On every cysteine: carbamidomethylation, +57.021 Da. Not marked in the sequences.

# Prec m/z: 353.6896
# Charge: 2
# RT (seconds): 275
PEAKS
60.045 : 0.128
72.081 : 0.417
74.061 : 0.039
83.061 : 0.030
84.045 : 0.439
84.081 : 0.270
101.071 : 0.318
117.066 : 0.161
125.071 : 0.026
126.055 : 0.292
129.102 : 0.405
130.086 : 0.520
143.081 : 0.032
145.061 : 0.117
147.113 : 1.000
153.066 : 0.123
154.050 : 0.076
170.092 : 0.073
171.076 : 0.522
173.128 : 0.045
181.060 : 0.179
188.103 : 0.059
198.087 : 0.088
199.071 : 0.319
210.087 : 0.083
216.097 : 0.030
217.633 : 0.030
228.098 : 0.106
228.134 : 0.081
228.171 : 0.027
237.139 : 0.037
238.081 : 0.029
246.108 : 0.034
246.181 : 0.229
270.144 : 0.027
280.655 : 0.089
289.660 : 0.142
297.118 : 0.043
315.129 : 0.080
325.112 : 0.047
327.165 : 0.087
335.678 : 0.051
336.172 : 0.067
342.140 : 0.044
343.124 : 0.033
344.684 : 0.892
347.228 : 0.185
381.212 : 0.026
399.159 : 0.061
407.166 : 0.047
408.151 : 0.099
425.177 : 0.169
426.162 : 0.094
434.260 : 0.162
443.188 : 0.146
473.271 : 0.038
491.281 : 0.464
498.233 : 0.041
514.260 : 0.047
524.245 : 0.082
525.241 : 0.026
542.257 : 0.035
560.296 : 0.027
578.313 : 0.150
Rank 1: QSGSTVK
Confidence: 0.99
Formula: C28H51N9O12 | Error: -1.5 ppm | Intensity explained: 73% | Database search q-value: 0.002 | Observed mass: 705.365 Da | Termini: one end was not made by the enzyme | Residues whose order the peaks leave open: none
What each peak is:
147.113 y1+
344.684 prec-H2O++
130.086 y1-NH3+
491.281 y5+
84.045 Q-NH3 immonium
72.081 V immonium
129.102 y1-H2O+
199.071 b2-NH3+
101.071 a1+
84.081 K-NH3 immonium
246.181 y2+
347.228 y3+
434.260 y4+
117.066 int(SG-CO)
578.313 y6+
443.188 b5-H2O+
289.660 y6++
60.045 S immonium
145.061 int(SG)
228.098 int(GST-H2O)
280.655 y6-H2O++
198.087 b2-H2O+
188.103 a2+
342.140 b4-H2O+
74.061 T immonium
473.271 y5-H2O+
237.139 y5-H2O++
542.257 b6-H2O+
246.108 int(GST)
343.124 b4-NH3+
216.097 b2+
217.633 y4++
228.171 y2-H2O+

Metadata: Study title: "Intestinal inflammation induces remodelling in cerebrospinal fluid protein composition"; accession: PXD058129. Material from Mus musculus was analysed. Enzymatic digestion was performed using trypsin. Acquired on Q Exactive.